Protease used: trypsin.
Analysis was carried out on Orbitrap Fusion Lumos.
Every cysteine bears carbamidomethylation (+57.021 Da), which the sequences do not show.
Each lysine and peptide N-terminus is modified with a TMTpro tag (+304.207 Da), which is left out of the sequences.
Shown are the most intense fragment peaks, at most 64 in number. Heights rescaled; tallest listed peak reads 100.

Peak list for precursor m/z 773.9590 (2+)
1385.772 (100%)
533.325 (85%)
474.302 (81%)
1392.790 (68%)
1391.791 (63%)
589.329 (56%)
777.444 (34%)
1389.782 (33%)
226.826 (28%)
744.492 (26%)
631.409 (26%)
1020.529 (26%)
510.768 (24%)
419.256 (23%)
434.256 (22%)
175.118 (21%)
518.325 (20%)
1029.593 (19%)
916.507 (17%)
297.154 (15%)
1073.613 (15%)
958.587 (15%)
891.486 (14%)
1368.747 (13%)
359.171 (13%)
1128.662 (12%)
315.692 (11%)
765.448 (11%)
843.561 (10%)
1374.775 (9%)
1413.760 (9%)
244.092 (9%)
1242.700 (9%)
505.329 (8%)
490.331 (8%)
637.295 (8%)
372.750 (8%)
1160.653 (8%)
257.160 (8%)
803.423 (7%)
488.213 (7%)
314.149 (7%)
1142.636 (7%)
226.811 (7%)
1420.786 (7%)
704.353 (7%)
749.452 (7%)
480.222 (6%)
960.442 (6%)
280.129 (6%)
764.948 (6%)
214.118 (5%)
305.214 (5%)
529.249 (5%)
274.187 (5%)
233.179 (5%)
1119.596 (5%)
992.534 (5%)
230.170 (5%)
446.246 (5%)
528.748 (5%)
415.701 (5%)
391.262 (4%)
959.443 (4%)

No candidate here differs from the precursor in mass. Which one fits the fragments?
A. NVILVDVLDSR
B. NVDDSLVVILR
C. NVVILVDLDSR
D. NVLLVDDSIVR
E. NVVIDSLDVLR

It is D, NVLLVDDSIVR. The b and y ion matches total 13 for A, 5 for B, 7 for C, 17 for D and 6 for E.

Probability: 99%
Fragment ions: {"y(4)": 474.302, "y(5)": 589.329, "b(4)": 744.492, "b(3)": 631.409, "b(1)": 419.256, "y(1)": 175.118, "b(2)": 518.325, "y(9)": 1029.593, "y(8)": 916.507, "b(7)": 1073.613, "b(6)": 958.587, "y(10)": 1128.662, "prec-NH3++": 765.448, "b(5)": 843.561, "a(2)": 490.331, "b(8)": 1160.653, "y(2)-NH3": 257.160, "y(7)": 803.423, "b(8)-H2O": 1142.636, "y(6)": 704.353, "prec-H2O++": 764.948, "cleaved tag": 305.214, "y(2)": 274.187, "a(1)": 391.262}